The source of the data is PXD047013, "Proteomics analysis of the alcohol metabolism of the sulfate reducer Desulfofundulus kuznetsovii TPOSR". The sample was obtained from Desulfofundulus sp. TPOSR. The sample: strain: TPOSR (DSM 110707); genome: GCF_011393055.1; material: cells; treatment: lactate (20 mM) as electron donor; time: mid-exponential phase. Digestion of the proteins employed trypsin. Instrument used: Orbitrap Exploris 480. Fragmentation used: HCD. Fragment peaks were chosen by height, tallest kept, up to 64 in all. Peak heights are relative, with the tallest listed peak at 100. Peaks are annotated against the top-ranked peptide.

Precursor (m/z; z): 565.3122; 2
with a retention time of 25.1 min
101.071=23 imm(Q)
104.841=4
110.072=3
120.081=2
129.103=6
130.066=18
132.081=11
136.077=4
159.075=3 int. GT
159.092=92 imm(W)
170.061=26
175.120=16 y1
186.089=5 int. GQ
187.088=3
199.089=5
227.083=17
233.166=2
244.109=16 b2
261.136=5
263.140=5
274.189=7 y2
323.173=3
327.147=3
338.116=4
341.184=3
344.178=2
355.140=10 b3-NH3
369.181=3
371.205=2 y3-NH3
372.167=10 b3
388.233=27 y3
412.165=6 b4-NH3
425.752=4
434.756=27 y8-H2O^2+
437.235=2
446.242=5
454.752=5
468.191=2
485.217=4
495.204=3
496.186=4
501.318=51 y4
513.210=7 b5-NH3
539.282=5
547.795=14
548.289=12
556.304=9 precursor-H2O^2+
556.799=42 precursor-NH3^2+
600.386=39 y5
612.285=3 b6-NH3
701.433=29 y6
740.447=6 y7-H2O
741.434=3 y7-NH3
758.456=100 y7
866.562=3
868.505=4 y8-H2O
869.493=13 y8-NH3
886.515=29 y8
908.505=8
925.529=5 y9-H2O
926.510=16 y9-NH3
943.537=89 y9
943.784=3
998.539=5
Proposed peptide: WGQGTVINVR (confidence 99%)
Precursor mass error: +5.2 ppm
Explained intensity: 76%
Bond coverage: 9 of 9
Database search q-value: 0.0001
Measured neutral mass: 1128.610 Da